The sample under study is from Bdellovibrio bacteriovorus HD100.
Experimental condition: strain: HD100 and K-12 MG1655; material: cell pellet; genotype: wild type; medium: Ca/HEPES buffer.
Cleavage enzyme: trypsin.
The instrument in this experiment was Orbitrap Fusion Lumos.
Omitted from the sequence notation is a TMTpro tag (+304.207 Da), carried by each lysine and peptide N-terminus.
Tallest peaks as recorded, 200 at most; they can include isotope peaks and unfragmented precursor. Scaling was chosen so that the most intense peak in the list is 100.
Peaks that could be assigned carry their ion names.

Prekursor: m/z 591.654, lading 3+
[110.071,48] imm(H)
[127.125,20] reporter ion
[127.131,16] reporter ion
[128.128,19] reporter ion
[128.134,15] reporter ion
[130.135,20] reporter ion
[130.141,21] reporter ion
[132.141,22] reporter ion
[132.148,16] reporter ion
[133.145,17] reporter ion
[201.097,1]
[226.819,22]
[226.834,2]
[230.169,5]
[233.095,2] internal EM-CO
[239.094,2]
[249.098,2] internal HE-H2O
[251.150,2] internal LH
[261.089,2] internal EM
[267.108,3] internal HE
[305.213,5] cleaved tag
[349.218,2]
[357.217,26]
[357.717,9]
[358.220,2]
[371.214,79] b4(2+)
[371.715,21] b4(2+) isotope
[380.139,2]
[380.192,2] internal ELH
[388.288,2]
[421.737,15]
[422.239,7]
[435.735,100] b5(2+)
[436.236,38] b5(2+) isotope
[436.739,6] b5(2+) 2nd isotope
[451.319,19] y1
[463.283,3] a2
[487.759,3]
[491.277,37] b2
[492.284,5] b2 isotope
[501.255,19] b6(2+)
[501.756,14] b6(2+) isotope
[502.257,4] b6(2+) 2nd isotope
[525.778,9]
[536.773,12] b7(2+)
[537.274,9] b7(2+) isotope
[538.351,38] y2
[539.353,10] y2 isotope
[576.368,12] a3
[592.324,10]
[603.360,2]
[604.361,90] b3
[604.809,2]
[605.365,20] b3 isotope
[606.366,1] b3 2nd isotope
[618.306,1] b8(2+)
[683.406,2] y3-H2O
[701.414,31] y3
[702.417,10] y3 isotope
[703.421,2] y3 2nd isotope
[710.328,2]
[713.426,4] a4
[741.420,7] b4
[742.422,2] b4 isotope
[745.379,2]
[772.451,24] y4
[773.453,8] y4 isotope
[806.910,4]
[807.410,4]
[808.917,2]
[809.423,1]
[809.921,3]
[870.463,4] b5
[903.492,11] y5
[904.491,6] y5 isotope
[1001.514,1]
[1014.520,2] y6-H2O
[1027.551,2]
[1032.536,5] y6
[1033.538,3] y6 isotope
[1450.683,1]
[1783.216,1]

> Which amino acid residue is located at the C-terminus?
The residue is lysine (K).

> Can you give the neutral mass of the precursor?
1771.940 Da, calculated as (m/z − 1.00728) × 3.

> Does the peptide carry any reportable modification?
Negative.

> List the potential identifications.
GELHEMAYSK
Assignment confidence: 99%
Alternative assignments: n/a